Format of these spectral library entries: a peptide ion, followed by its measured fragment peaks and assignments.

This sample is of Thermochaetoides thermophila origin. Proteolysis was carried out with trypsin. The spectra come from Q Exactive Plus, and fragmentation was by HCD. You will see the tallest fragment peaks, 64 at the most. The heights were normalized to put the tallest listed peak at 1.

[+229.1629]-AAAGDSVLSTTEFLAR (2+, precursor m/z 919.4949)
102.165|0.220,102.170|0.109,102.221|0.230,102.226|0.115,102.277|0.123,102.281|0.062,120.081|0.092 <immonium F>,158.092|0.073 <y1-NH3>
173.149|0.059,173.470|0.127,175.119|0.470 <y1>,229.129|0.085 <y2-NH3>,230.170|0.787 <intact tag>,246.155|0.070 <y2>,248.180|0.112,273.212|0.326 <a1>
301.206|0.672 <b1>,342.213|0.067 <y3-NH3>,344.249|0.181 <a2>,359.239|0.065 <y3>,372.243|0.619 <b2>,376.275|0.101,401.217|0.074,415.285|0.099 <a3>
443.280|0.402 <b3>,457.759|0.112,500.303|0.123 <b4>,501.273|0.080,506.308|0.368 <y4>,518.312|0.061,584.313|0.229,593.319|0.140
615.329|1.000 <b5>,635.352|0.059 <y5>,657.840|0.085,695.392|0.070,702.361|0.352 <b6>,736.399|0.066 <y6>,773.432|0.094 <a7>,783.421|0.080 <b7-H2O>
790.428|0.073,801.429|0.532 <b7>,837.446|0.104 <y7>,897.483|0.296,904.490|0.066,910.491|0.452 <precursor-H2O^2>,914.514|0.421 <b8>,924.477|0.276 <y8>
983.533|0.071 <b9-H2O>,1001.545|0.137 <b9>,1037.562|0.295 <y9>,1084.579|0.057 <b10-H2O>,1102.599|0.056 <b10>,1136.630|0.129 <y10>,1223.662|0.826 <y11>,1332.684|0.167 <b12>
1338.689|0.097 <y12>,1395.710|0.299 <y13>,1466.745|0.219 <y14>,1537.783|0.209 <y15>,1608.821|0.055,1609.824|0.066,1682.875|0.068,1683.866|0.098
Estimated probability: 0.99